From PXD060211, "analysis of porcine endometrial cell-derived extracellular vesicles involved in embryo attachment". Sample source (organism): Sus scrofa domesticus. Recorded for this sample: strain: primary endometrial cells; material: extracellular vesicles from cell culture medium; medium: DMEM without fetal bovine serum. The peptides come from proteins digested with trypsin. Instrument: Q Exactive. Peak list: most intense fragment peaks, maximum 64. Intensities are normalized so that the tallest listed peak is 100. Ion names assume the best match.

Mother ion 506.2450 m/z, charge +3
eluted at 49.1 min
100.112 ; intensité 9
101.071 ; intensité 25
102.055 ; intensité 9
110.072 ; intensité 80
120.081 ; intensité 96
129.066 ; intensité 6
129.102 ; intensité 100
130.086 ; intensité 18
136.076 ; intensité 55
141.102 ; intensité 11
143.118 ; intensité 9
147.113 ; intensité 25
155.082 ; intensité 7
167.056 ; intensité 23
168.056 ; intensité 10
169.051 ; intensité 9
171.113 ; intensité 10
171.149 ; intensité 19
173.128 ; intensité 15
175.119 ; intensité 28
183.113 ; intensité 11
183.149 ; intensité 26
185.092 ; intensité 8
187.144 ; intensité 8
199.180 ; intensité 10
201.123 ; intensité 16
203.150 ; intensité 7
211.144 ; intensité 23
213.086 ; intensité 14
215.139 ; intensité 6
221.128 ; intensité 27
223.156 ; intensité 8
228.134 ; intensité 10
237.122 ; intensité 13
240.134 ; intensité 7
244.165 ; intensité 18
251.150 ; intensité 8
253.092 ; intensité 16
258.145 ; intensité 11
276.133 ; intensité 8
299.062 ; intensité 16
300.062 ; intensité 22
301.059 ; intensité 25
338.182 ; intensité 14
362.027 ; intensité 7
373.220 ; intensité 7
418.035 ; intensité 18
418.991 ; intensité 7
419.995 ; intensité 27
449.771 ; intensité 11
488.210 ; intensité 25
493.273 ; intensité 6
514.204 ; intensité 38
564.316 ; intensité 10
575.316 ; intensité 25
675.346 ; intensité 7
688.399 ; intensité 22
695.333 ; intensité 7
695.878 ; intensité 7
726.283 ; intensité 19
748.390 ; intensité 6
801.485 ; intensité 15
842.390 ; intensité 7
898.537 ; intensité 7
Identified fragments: 147.113 (y1) | 493.273 (y4) | 564.316 (y5) | 253.092 (b2) | 514.204 (b4) | 726.283 (b6) | 129.102 (y1-H2O) | 130.086 (y1-NH3) | 258.145 (y2-NH3) | 675.346 (y6-NH3) | 101.071 (immonium Q) | 110.072 (immonium H) | 120.081 (immonium F)
Ranking:
#1 HDFNPDVQAAFQK 99%
Formula: C68H97N19O21
Precursor error: +1.7 ppm
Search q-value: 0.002
Neutral mass: 1515.713 Da
Termini: one end was not made by the enzyme
Residues whose order the peaks leave open: H1-D2, F3-N4, P5-D6, V7-Q8, A10-Q12